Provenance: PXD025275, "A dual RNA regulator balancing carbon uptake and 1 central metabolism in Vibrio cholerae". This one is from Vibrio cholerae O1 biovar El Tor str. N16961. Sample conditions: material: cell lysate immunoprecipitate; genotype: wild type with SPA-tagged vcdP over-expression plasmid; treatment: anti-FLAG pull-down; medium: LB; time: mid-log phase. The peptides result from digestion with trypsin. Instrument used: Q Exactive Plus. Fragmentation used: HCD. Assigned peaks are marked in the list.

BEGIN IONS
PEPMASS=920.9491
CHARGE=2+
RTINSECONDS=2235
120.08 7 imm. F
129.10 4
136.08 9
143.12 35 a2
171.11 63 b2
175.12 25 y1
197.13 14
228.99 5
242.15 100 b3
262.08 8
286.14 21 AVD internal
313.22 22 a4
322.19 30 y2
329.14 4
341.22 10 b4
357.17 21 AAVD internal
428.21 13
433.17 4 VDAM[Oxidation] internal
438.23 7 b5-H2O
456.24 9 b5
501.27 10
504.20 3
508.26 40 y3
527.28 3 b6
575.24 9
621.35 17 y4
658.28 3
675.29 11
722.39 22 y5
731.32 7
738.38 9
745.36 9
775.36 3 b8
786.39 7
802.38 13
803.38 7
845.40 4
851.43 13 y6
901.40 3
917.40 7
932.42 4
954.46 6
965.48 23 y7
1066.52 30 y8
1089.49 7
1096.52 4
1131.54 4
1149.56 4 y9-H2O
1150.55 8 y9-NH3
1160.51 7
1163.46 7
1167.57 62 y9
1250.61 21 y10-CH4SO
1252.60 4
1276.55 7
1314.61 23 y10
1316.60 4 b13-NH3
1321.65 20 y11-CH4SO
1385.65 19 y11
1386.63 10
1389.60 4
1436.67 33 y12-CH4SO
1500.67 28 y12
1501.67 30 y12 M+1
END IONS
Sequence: VAAVDAM[Oxidation]TTNETLWFR 0.99
Modified residues: oxidation on M7
Theoretical neutral mass: 1839.8825 Da
Precursor error: +0.6 ppm
Explained intensity: 77%
Backbone bonds with an ion: 14 of 15
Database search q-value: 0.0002
Source protein: Chemotaxis protein methyltransferase 1 (cheR1, Q9KQ06)
Taxon: Vibrio cholerae
Order not fixed by the main ion series: V1-A2